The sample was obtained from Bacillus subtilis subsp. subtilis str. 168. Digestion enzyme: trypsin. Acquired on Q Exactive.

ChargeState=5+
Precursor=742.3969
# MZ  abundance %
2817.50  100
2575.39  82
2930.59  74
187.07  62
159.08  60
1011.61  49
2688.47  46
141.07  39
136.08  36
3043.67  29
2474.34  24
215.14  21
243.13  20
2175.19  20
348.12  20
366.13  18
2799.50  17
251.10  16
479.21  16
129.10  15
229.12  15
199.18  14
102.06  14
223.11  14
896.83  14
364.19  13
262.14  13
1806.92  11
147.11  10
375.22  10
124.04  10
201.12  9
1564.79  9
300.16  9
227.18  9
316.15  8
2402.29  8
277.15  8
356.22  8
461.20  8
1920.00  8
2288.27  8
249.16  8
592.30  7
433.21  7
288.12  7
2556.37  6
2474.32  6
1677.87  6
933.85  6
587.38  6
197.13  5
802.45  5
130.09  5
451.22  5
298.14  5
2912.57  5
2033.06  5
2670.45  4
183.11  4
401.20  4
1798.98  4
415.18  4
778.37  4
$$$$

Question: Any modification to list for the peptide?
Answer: No modifications to list.

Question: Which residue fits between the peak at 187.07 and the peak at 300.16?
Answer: gap=113.09; residue=leucine or isoleucine (L/I); residue mass=113.08

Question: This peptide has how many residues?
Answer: The peptide is 33 residues long.

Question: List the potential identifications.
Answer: GELDSYLIEITADIFTKKDEETGKPLVDVILDK, 0.99

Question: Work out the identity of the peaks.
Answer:
  102.06 imm(E)
  129.10 y1-H2O
  130.09 y1-NH3
  136.08 imm(Y)
  147.11 y1
  159.08 a2
  187.07 b2
  197.13 int IT-H2O
  199.18 int LI-CO
  201.12 int LD-CO
  215.14 int IT
  223.11 int SY-CO
  227.18 int LI
  229.12 int LD
  243.13 int EL
  249.16 int YL-CO
  251.10 int SY
  262.14 y2
  277.15 int YL
  288.12 int TAD
  298.14 int LDS-H2O
  300.16 b3
  316.15 int LDS
  348.12 int DSY-H2O
  356.22 int LIE
  364.19 int SYL
  366.13 int DSY
  375.22 y3
  401.20 int ITAD
  415.18 b4
  479.21 int LDSY
  587.38 y5
  778.37 b7
  896.83 y24³⁺
  1011.61 y9
  1798.98 y16
  2175.19 y19
  2288.27 y20
  2474.34 y22
  2575.39 y23
  2670.45 y24-H2O
  2688.47 y24
  2799.50 y25-H2O
  2817.50 y25
  2912.57 y26-H2O
  2930.59 y26
  3043.67 y27

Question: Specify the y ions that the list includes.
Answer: y1, y2, y3, y5, y9, y16, y19, y20, y22, y23, y24, y25, y26 and y27.